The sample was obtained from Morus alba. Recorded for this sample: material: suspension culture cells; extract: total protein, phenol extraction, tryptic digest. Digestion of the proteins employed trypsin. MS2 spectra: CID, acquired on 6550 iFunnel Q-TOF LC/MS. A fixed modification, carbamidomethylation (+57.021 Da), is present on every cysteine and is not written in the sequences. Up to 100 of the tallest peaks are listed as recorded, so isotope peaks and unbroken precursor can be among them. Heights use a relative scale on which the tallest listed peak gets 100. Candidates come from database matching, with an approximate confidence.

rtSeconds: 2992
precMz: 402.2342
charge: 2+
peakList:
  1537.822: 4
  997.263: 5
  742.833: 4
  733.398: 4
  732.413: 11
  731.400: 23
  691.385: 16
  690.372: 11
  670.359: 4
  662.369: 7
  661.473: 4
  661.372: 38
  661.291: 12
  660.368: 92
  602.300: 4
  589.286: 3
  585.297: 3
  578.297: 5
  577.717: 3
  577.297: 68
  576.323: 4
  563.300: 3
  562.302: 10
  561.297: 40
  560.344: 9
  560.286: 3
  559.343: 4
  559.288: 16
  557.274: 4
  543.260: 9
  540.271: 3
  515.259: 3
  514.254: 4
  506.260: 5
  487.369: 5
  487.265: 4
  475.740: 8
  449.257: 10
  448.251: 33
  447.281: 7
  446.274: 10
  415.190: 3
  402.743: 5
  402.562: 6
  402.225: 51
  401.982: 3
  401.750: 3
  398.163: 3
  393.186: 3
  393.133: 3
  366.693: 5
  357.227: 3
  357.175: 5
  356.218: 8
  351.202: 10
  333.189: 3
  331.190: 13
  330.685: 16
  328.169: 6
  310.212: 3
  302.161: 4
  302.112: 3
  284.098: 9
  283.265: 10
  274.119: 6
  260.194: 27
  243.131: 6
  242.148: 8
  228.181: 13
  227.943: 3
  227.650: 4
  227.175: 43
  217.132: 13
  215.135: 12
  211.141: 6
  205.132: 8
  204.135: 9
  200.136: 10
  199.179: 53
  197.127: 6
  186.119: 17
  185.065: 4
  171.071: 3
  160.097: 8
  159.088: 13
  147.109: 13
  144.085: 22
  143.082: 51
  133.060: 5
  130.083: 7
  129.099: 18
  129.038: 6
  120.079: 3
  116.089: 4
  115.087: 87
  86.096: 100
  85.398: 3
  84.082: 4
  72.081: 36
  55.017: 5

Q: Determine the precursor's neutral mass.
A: 802.454 Da, where the mass equals 2 times (m/z − 1.00728).

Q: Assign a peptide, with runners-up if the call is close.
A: LLEPFGK
Chance of being right: 90%
Alternatives: nothing close

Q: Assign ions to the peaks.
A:
86.096 L/I immonium
120.079 F immonium
199.179 a2+
204.135 y2+
227.175 b2+
333.189 y3-H2O+
351.202 y3+
356.218 b3+
448.251 y4+
449.257 y4+ 13C
559.288 y5-H2O+
560.286 y5-H2O+ 13C
577.297 y5+
578.297 y5+ 13C
690.372 y6+

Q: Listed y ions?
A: y2, y3, y4, y5 and y6.

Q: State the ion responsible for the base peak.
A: The peak at m/z 86.096 belongs to L/I immonium, i.e. the immonium ion of leucine or isoleucine.

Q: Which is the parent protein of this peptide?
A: Uncharacterized RNA-binding protein (L484_008334, W9S003, Morus notabilis), residues 118 to 124; number of other genes with the same peptide: 1.

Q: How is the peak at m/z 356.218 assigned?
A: Ion: b3+. m/z: 356.218. Corresponds to the first 3 residues (LLE), charge 1+.